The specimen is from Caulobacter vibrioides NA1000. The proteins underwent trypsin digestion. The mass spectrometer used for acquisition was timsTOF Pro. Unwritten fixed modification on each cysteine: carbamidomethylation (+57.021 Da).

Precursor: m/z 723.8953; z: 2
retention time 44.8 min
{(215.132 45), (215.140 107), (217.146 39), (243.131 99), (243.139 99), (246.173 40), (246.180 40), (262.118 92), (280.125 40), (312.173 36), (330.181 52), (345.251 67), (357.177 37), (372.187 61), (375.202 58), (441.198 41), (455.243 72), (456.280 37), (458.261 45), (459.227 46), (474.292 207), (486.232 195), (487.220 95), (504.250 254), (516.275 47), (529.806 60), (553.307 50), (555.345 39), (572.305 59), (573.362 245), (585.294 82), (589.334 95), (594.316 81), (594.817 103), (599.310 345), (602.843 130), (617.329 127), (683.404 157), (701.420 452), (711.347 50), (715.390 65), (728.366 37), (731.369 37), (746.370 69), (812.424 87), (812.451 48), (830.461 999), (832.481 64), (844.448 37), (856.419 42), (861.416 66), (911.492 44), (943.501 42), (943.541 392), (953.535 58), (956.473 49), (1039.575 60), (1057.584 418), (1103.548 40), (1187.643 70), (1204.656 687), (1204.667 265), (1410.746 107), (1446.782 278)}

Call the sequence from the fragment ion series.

For the precursor at m/z 723.8953 in charge state 2+, the neutral mass is 1445.776 Da.

The y-ion series, read from the C-terminus, with a start of 19.018 (water plus a proton):
y2 246.180: +227.162 = a gap that may be K + V (this step gives no order)
y3 345.251: +99.071 = V
y4 474.292: +129.041 = E
y5 573.362: +99.070 = V
y6 701.420: +128.058 = Q
y7 830.461: +129.041 = E
y8 943.541: +113.080 = L/I
y9 1057.584: +114.043 = N
y10 1204.656: +147.072 = F
Last y ion to whole peptide (MH+): 242.13 = a gap that may be E + L/I, or K + N (this step gives no order)

The b series is read from the N-terminus and starts from a proton (1.007):
b2 243.131: +242.124 = a gap that may be E + L/I, or K + N (this step gives no order)
b4 504.250: +261.119 = a gap that may be F + N (this step gives no order)
b5 617.329: +113.079 = L/I
b6 746.370: +129.041 = E

Combined: {242.124}FNLEQVEV{227.162}. These steps give only the mass of each gap. Mass does not tell L from I, so L stands for either.

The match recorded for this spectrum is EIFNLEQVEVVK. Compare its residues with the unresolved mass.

- EI: calculated 242.127, observed 242.124
- VK: calculated 227.163, observed 227.162
The peptide's calculated mass is 1445.777 Da.

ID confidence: high, 99%
Explained peaks: 215.14 -> a2, 243.13 -> b2, 246.18 -> y2, 262.12 -> int. FN, 345.25 -> y3, 357.18 -> int. NLE, 372.19 -> b3-H2O, 375.20 -> int. IFN, 456.28 -> y4-H2O, 474.29 -> y4, 486.23 -> b4-H2O, 487.22 -> b4-NH3, 504.25 -> b4, 555.35 -> y5-H2O, 573.36 -> y5, 589.33 -> a5, 594.32 -> y10-NH3(2+), 594.82 -> y10-NH3(2+) 13C, 599.31 -> b5-H2O, 602.84 -> y10(2+), 617.33 -> b5, 683.40 -> y6-H2O, 701.42 -> y6, 715.39 -> parent-NH3(2+), 728.37 -> b6-H2O, 746.37 -> b6, 812.45 -> y7-H2O, 830.46 -> y7, 856.42 -> b7-H2O, 943.54 -> y8, 956.47 -> b8-NH3, 1039.58 -> y9-H2O, 1057.58 -> y9, 1187.64 -> y10-NH3, 1204.66 -> y10, 1446.78 -> parent